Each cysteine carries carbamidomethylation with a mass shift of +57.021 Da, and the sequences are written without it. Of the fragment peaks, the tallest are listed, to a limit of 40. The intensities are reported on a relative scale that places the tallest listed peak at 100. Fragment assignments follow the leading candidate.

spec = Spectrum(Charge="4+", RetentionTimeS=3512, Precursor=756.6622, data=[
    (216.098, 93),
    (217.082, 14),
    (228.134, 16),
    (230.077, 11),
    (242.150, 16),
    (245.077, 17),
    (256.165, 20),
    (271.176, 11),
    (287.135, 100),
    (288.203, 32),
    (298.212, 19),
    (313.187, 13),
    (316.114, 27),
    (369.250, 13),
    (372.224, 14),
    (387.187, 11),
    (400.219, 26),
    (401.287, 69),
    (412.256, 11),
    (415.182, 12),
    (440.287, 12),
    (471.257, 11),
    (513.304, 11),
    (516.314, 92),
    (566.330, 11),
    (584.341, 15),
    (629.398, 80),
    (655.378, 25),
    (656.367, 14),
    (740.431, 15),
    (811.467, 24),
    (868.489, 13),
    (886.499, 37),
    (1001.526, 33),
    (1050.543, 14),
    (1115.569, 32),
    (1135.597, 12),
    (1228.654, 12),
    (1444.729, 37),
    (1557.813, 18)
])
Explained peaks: 216.098 b2, 217.082 internal-SE, 228.134 internal-LN, 230.077 internal-ND, 242.150 internal-QI, 245.077 internal-ED, 256.165 internal-LAA, 271.176 y2-NH3, 287.135 b3, 288.203 y2, 298.212 internal-AIL, 313.187 internal-QAI, 316.114 internal-AED, 369.250 internal-AILA, 372.224 a4, 400.219 b4, 401.287 y3, 415.182 internal-AEDV, 513.304 b5, 516.314 y4, 566.330 b6-H2O, 584.341 b6, 629.398 y5, 655.378 b7, 740.431 y6-NH3, 811.467 b9, 868.489 y7-H2O, 886.499 y7, 1001.526 y8, 1050.543 y18 2+, 1115.569 y9, 1135.597 y20 2+, 1228.654 y10, 1444.729 y12, 1557.813 y13
Candidate: SQAILAAVGIAEDVKISELNDEQIDILR, probability 0.99
Mods: none
From protein: Small ribosomal subunit protein uS13 (rpsM, B6EPU6)
Protein positions: 30-57
Protein's organism: Aliivibrio salmonicida
Observed mass: 3022.620 Da
Order not shown by the fragments: S1-Q2, A11-K15, S17-E18, E22-Q23, L27-R28

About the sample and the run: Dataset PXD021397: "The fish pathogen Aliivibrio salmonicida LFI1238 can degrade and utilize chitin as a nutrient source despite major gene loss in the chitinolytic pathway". Organism(s): Aliivibrio salmonicida LFI1238. The sample: strain: LFI1238; medium: minimal medium with 1% beta-chitin as sole carbon source; time: mid-exponential phase. The sample was digested using trypsin. Acquisition: HCD on Q Exactive.